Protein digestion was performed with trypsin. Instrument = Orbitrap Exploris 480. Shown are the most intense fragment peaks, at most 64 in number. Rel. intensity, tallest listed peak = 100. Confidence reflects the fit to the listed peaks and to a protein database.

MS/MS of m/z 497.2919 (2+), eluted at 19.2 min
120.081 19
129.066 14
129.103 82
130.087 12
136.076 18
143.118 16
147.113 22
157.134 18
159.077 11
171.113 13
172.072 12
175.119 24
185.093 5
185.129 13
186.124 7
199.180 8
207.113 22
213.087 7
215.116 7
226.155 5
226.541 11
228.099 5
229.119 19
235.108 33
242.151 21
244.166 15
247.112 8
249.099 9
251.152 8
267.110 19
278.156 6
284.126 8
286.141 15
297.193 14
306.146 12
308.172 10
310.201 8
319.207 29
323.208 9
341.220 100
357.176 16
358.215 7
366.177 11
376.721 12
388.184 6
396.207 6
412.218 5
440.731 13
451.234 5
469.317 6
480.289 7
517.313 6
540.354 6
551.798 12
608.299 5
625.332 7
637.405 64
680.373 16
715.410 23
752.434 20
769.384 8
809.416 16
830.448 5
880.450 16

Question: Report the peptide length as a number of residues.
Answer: Number of residues: 10.

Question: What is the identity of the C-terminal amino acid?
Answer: K, lysine.

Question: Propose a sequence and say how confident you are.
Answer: AGLDPAKPPK, 99%

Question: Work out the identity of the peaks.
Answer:
mz,ion
147.113,y1
244.166,y2
341.220,y3
469.317,y4
540.354,y5
637.405,y6
319.207,y6 2+
752.434,y7
376.721,y7 2+
129.066,b2
242.151,b3
357.176,b4
129.103,y1-H2O
130.087,y1-NH3
226.155,y2-H2O
323.208,y3-H2O
830.448,b9-NH3
284.126,DPA internal
286.141,GLD internal
297.193,PAK internal
412.218,DPAK internal